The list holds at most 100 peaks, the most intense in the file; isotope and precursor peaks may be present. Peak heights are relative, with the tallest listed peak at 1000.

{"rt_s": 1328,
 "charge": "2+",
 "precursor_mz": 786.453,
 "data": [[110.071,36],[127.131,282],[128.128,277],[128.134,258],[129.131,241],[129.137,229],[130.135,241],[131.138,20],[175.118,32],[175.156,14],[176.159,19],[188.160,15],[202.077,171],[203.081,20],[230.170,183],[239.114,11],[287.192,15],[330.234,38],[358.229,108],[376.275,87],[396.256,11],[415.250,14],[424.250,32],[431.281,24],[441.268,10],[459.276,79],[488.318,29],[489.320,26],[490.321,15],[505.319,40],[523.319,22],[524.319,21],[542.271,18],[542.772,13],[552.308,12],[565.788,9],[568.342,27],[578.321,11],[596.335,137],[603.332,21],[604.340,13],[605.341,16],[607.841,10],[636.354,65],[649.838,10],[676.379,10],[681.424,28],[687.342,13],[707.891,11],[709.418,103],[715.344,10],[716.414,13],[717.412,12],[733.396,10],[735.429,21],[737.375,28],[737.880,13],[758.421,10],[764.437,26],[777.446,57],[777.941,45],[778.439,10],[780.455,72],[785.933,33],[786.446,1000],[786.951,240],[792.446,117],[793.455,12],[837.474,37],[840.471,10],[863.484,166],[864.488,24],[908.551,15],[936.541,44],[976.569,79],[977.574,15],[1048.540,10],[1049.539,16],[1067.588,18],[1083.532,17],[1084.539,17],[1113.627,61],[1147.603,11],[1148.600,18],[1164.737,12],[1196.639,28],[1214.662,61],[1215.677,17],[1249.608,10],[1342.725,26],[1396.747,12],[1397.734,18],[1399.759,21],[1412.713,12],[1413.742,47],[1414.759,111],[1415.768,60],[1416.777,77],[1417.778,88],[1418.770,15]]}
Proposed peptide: [TMT6plex]-QTHLAGVMEK[TMT6plex] (99%)
Mods: a TMT 6/10/11-plex tag on the N-terminus and a TMT 6/10/11-plex tag on K10
Formula: C63[13C]8H120N16[15N]2O19S
Intensity explained: 76%
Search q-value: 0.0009
Measured neutral mass: 1570.891 Da
Peak identities:
- 110.07: Imm-H
- 127.13: reporter ion
- 128.13: reporter ion
- 128.13: reporter ion
- 129.13: reporter ion
- 129.14: reporter ion
- 130.14: reporter ion
- 131.14: reporter ion
- 230.17: intact tag
- 239.11: TH internal
- 330.23: a1
- 358.23: b1
- 376.28: y1
- 431.28: a2
- 441.27: b2-H2O
- 459.28: b2
- 505.32: y2
- 568.34: a3
- 578.32: b3-H2O
- 596.34: b3
- 607.84: y9²⁺
- 636.35: y3
- 681.42: a4
- 709.42: b4
- 717.41: y4-H2O
- 735.43: y4
- 777.45: prec-H2O²⁺
- 777.94: prec-H2O²⁺ isotope
- 778.44: prec-H2O²⁺ 2nd isotope
- 780.46: b5
- 786.45: prec²⁺
- 786.95: prec²⁺ isotope
- 792.45: y5
- 793.46: y5 isotope
- 837.47: b6
- 863.48: y6
- 864.49: y6 isotope
- 908.55: a7
- 936.54: b7
- 976.57: y7
- 977.57: y7 isotope
- 1067.59: b8
- 1113.63: y8
- 1196.64: b9

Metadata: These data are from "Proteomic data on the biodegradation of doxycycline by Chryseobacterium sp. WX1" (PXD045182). The sample was sourced from Chryseobacterium sp. P567. Recorded for this sample: strain: WX1; material: cells; time: 24 h; medium: doxycycline degradation medium. Enzyme: trypsin. Instrument = Orbitrap Exploris 480; fragmentation = HCD.